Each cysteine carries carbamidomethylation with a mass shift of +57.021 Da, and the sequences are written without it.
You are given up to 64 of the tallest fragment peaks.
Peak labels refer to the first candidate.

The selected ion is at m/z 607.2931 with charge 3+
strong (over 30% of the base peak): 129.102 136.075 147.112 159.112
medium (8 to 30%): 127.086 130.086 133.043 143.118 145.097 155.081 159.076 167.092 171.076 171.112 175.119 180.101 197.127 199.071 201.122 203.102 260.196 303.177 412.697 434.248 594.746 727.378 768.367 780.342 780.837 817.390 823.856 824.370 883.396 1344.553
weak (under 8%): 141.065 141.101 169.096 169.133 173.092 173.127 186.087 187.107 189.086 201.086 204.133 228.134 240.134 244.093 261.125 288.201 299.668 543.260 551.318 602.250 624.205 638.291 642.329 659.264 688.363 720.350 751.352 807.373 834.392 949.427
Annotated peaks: 147.112 (y1); 260.196 (y2); 551.318 (y5); 768.367 (y7); 883.396 (y8); 817.390 (y14 2+); 187.107 (b2); 412.697 (b7 2+); 780.837 (b14 2+); 129.102 (y1-H2O); 130.086 (y1-NH3); 169.096 (b2-H2O); 434.248 (b4-H2O); 159.112 (a2); 186.087 (internal GGA); 133.043 (imm. C(cam)); 136.075 (imm. Y)
Interpretation: SVKHEQDLDCGGAYIK
Conf.: 90%
Competing matches: none
Modified residues: only the fixed ones
Formula: C77H122N22O27S
Precursor mass error: +0.2 ppm
Backbone bonds with an ion: 7 of 15
Termini: one end was not made by the enzyme
Order not shown by the fragments: S1-V2, K3-D7, C10-G11, G12-Y14

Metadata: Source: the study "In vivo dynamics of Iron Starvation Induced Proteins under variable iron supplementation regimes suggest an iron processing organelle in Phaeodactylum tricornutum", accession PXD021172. Species: Phaeodactylum tricornutum. Recorded for this sample: material: cells. The peptides come from proteins digested with trypsin. Instrument used: Q Exactive Plus.